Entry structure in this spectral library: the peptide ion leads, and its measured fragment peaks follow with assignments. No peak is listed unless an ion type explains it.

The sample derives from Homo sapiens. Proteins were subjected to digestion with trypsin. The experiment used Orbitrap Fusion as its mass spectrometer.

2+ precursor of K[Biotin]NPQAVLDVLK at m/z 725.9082
(129.10, 73) (y1-H2O)
(130.09, 41) (y1-NH3)
(147.11, 121) (y1)
(226.12, 28) (PQ internal)
(260.20, 86) (y2)
(297.16, 25) (PQA internal)
(327.18, 53) (a1)
(359.27, 38) (y3)
(396.23, 49) (PQAV internal)
(424.20, 275) (b6-NH3^2)
(432.73, 37) (b6^2)
(451.22, 68) (b2-H2O)
(452.20, 184) (b2-NH3)
(469.23, 539) (b2)
(474.30, 58) (y4)
(509.31, 33) (PQAVL internal)
(587.38, 131) (y5)
(624.34, 93) (PQAVLD internal)
(686.45, 66) (y6)
(694.33, 27) (b4)
(717.40, 44) (parent-NH3^2)
(757.48, 116) (y7)
(765.37, 42) (b5)
(864.45, 48) (b6)
(982.60, 999) (y9)
(1092.57, 40) (b8)
(1096.64, 64) (y10)
How sure: 0.90